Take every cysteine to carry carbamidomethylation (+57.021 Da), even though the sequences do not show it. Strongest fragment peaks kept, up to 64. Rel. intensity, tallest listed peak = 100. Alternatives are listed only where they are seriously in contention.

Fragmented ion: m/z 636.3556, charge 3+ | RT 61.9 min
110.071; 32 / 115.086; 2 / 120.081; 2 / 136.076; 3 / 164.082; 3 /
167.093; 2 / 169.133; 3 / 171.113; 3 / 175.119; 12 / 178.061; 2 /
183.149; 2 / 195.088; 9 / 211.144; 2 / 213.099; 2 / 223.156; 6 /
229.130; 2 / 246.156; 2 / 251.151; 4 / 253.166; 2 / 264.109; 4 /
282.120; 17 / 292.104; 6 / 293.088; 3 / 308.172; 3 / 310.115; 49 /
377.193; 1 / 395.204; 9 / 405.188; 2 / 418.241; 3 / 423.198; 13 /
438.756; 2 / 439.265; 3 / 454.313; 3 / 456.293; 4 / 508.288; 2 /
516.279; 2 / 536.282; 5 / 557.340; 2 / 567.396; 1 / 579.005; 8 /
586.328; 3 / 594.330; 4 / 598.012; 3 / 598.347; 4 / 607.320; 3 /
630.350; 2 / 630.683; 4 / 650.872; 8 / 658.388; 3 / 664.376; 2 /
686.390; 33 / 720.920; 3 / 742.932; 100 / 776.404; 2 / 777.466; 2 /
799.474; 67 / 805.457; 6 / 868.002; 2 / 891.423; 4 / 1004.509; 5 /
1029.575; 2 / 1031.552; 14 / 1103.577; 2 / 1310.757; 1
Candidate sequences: {"N[Deamidated]GHILALRPEFTTPIAR": 0.98}
Elemental formula: C86H139N25O24
Theoretical neutral mass: 1906.0425 Da
Explained intensity: 90%
Bond coverage: 14 of 16
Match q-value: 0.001
From protein: ATP phosphoribosyltransferase regulatory subunit (hisZ, A0A857DJK5)
Neutral mass: 1906.045 Da
Stretches of unproven order: P9-E10, P14-I15
Ion assignments:
mz,ion
175.119,y1+ +R
246.156,y2+ +A
456.293,y4+ +PI
557.340,y5+ +T
658.388,y6+ +T
805.457,y7+ +F
1031.552,y9+ +PE
516.279,y9++
594.330,y10++ +R
650.872,y11++ +L
686.390,y12++ +A
742.932,y13++ +L
799.474,y14++ +I
868.002,y15++ +H
579.005,y15+++
598.012,y16+++ +G
310.115,b3+ +N[Deamidated]GH
423.198,b4+ +I
536.282,b5+ +L
607.320,b6+ +A
438.756,b8++ +LR
229.130,y2-NH3+
439.265,y4-NH3+
292.104,b3-H2O+
293.088,b3-NH3+
405.188,b4-H2O+
282.120,a3+
395.204,a4+
508.288,a5+
630.350,parent-H2O+++
630.683,parent-NH3+++
167.093,internal GH-CO
183.149,internal PI-CO
195.088,internal GH
211.144,internal PI
223.156,internal HI-CO
251.151,internal HI
308.172,internal GHI
454.313,internal LALR
110.071,H immonium
120.081,F immonium
598.347,y16+++ M+1

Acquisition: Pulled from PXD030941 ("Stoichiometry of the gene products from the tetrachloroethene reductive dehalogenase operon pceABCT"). The sample under study is from Dehalobacter restrictus. Digestion of the proteins employed trypsin. Run on Orbitrap Exploris 480, fragmented with HCD.